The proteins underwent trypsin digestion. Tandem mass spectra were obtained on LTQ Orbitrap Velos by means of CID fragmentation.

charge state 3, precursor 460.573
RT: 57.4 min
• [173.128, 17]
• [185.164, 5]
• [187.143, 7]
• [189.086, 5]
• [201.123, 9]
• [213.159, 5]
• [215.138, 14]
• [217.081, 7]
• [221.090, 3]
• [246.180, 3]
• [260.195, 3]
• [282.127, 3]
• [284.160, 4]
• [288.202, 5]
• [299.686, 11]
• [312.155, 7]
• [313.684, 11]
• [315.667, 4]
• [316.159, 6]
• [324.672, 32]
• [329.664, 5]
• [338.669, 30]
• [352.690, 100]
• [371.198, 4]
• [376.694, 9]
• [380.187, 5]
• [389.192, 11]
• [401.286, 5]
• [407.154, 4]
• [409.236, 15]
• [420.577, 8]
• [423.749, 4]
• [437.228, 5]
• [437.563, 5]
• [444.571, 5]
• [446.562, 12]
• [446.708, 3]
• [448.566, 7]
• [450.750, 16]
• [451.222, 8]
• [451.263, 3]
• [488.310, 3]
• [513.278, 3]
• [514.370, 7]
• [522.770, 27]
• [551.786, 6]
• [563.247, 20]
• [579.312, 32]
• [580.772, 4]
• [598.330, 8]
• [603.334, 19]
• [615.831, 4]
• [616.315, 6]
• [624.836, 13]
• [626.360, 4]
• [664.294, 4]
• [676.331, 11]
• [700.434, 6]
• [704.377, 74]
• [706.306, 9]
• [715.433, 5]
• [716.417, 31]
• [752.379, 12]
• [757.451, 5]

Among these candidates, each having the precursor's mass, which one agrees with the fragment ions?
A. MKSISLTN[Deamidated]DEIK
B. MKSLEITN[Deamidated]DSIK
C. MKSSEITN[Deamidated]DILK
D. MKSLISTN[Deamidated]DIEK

The answer is MKSSEITN[Deamidated]DILK, option C.

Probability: 0.98
Explained peaks: 352.690: y_6 2+; 704.377: y_6; 338.669: b_6 2+; 563.247: b_5; 603.334: y_5; 409.236: y_7 2+; 215.138: internal IT; 624.836: y_11 2+; 389.192: b_7 2+; 676.331: b_6; 217.081: internal SE; 187.143: y_3 2+; 551.786: y_10-H2O 2+; 329.664: b_6-H2O 2+; 380.187: b_7-H2O 2+; 189.086: internal SE-CO; 615.831: y_11-H2O 2+; 260.195: y_2; 282.127: b_5 2+; 446.708: b_8 2+; 488.310: y_4